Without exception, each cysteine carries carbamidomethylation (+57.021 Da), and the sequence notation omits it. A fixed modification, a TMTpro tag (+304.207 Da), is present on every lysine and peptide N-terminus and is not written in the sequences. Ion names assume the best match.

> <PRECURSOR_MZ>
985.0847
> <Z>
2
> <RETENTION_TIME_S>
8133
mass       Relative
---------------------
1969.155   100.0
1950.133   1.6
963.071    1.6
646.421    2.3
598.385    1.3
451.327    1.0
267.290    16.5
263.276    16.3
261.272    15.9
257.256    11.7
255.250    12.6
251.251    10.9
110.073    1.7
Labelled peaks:
1969.155	p
646.421	b3
110.073	immonium H
598.385	y2
451.327	y1
Possible peptides:
1. LLDSSTVTHLFK (confidence 90%)
Molecular formula: C78[13C]14H151N17[15N]4O25
Theoretical neutral mass: 1968.1541 Da
Intensity explained: 55%
Cleavages seen: 3 of 11
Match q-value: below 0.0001
Measured neutral mass: 1968.155 Da
Order taken from the database: L1-D3, S4-L10

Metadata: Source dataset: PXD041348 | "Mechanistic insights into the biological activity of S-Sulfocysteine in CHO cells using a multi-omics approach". This sample is of Cricetulus griseus origin. Recorded for this sample: run type: fraction series; strain: CHO-K1 GS; material: cells; extract: tryptic peptides, high pH reversed-phase fraction; fraction: fraction 4. Proteolytic enzyme: trypsin. For these measurements the instrument was timsTOF Pro.